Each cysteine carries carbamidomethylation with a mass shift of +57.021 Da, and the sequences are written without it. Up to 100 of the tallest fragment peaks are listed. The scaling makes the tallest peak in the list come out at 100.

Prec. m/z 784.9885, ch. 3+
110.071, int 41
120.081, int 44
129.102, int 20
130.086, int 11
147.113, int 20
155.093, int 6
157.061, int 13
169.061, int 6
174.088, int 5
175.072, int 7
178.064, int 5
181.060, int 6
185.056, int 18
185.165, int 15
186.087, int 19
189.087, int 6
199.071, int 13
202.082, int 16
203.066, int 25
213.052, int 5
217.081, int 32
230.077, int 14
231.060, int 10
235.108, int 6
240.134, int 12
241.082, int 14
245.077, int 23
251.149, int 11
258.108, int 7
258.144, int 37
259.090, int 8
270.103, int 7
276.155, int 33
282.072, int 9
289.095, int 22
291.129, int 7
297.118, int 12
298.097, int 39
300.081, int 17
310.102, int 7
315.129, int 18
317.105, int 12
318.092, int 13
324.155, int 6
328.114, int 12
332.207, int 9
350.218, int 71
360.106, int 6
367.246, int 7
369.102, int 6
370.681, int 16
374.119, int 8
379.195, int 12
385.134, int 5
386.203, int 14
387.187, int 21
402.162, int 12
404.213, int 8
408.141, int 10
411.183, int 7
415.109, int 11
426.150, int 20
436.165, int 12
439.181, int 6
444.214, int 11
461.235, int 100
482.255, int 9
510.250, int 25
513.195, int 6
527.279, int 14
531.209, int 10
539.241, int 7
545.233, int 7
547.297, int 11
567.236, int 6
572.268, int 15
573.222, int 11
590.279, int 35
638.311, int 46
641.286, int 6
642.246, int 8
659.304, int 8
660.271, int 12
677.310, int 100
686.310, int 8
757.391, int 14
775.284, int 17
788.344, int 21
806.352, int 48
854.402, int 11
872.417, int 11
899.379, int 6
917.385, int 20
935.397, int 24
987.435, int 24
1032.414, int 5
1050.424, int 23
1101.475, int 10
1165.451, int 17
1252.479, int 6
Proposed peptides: {"VLHCQFSDNSDDEESEGQEK": "99%"}
Formula: C94H141N27O42S
Calculated monoisotopic mass: 2351.9448 Da
Explained intensity: 78%
Bonds covered: 15 of 19
Order not fixed by the main ion series: V1-H3, F6-D8
Peak identities: [(147.113, "y1 +K"), (276.155, "y2 +E"), (404.213, "y3 +Q"), (461.235, "y4 +G"), (590.279, "y5 +E"), (677.310, "y6 +S"), (806.352, "y7 +E"), (935.397, "y8 +E"), (1050.424, "y9 +D"), (1165.451, "y10 +D"), (1252.479, "y11 +S"), (350.218, "b3 +VLH"), (510.250, "b4 +C"), (638.311, "b5 +Q"), (987.435, "b8 +FSD"), (1101.475, "b9 +N"), (129.102, "y1-H2O"), (130.086, "y1-NH3"), (258.144, "y2-H2O"), (386.203, "y3-H2O"), (387.187, "y3-NH3"), (444.214, "y4-NH3"), (572.268, "y5-H2O"), (659.304, "y6-H2O"), (788.344, "y7-H2O"), (917.385, "y8-H2O"), (1032.414, "y9-H2O"), (332.207, "b3-H2O"), (854.402, "b7-H2O"), (185.165, "a2"), (482.255, "a4"), (174.088, "NS-CO internal"), (175.072, "SD-CO internal"), (185.056, "SD-H2O internal"), (186.087, "GQ internal"), (189.087, "ES-CO internal"), (199.071, "ES-H2O internal"), (202.082, "NS internal"), (203.066, "SD internal"), (217.081, "ES internal"), (230.077, "DN internal"), (231.060, "DD internal"), (235.108, "FS internal"), (245.077, "DE internal"), (251.149, "LH internal"), (258.108, "QE internal"), (270.103, "HC-CO internal"), (289.095, "CQ internal"), (297.118, "EGQ-H2O internal"), (298.097, "HC internal"), (300.081, "SDD-H2O internal"), (315.129, "EGQ internal"), (318.092, "SDD internal"), (360.106, "DDE internal"), (374.119, "DEE internal"), (402.162, "SEGQ internal"), (411.183, "LHC internal"), (436.165, "CQF internal"), (539.241, "LHCQ internal"), (573.222, "HCQF internal"), (110.071, "immonium H"), (120.081, "immonium F")]

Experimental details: Experimental condition: run type: standard. Fragmentation by HCD. Source: synthetic peptides.